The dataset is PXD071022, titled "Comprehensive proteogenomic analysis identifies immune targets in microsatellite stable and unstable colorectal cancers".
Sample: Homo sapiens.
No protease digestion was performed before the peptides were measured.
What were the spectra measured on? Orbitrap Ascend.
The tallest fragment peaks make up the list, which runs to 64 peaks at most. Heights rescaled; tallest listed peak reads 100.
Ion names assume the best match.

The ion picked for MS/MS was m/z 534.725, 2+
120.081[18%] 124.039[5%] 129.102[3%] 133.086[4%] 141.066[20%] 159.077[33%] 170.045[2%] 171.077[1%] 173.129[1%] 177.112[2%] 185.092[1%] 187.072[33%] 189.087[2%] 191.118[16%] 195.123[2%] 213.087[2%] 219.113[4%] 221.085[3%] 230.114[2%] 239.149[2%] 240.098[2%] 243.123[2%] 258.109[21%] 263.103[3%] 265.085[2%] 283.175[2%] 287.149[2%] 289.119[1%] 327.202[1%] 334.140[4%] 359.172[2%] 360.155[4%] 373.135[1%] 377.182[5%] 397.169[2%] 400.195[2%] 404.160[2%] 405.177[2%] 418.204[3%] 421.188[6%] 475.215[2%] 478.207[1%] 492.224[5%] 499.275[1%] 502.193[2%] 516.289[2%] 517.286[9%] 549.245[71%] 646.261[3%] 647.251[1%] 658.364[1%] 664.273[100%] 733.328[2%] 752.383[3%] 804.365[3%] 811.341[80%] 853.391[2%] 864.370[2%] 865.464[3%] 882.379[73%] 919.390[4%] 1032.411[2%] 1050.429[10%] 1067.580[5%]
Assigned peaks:
y2+ +DM 265.085
y3+ +R 421.188
y4+ +A 492.224
y5+ +G 549.245
y6+ +D 664.273
y7+ +F 811.341
y8+ +A 882.379
b2+ +GE 187.072
b3+ +A 258.109
b4+ +F 405.177
b8+ 804.365
b9+ +D 919.390
y3-NH3+ 404.160
y6-H2O+ 646.261
y6-NH3+ 647.251
y7-H2O++ 397.169
y8-H2O+ 864.370
b3-H2O+ 240.098
b5-H2O+ 502.193
a2+ 159.077
a3+ 230.114
a4+ 377.182
int(AF-CO) 191.118
int(AF) 219.113
int(FD) 263.103
int(AFD) 334.140
int(DGAR) 400.195
immonium F 120.081
Interpretation: GEAFDGARDM
Confidence in the match: almost certain
Other possibilities: n/a
Molecular formula: C43H65N13O17S; Order not shown by the fragments: G1-E2